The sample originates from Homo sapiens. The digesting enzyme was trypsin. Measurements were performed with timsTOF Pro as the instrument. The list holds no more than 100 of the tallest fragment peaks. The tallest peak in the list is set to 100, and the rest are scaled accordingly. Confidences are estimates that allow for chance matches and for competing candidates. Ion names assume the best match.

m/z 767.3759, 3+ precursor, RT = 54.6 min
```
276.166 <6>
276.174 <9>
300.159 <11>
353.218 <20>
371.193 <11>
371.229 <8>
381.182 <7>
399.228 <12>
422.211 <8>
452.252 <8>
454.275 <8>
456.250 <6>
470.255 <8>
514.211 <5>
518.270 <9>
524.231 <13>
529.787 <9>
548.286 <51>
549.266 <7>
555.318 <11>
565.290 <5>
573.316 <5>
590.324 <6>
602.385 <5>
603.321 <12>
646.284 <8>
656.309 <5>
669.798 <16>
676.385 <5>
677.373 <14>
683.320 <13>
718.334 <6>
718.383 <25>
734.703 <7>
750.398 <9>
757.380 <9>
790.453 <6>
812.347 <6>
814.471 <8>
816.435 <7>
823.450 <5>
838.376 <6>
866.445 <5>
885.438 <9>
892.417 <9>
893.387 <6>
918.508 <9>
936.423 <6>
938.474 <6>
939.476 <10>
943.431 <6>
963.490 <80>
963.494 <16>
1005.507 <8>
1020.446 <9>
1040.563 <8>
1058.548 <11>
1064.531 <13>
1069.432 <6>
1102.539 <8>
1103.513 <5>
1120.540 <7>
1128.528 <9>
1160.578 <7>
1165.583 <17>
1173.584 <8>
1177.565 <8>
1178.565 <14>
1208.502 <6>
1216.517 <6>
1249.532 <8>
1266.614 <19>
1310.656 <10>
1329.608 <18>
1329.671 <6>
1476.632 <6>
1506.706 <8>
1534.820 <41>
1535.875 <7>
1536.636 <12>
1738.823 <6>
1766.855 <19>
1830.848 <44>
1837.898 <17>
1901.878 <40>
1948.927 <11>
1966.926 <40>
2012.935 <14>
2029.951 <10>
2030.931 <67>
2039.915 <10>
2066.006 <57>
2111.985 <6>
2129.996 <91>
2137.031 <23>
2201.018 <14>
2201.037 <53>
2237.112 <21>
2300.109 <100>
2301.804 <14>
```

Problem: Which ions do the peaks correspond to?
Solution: 371.19 [internal AVEA], 371.23 [a4], 399.23 [b4], 452.25 [b5-H2O], 470.26 [b5], 548.29 [y4], 676.39 [y5], 823.45 [y6], 938.47 [y7], 1128.53 [b10], 1766.86 [y14-CH4SO], 1830.85 [y14], 1837.90 [y15-CH4SO], 1901.88 [y15], 1966.93 [y16-CH4SO], 2012.94 [y16-H2O], 2030.93 [y16], 2066.01 [y17-CH4SO], 2111.99 [y17-H2O], 2130.00 [y17], 2137.03 [y18-CH4SO], 2201.04 [y18], 2300.11 [prec]

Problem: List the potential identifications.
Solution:
  VAVEAPM[Oxidation]REEYADFKPFER - 0.99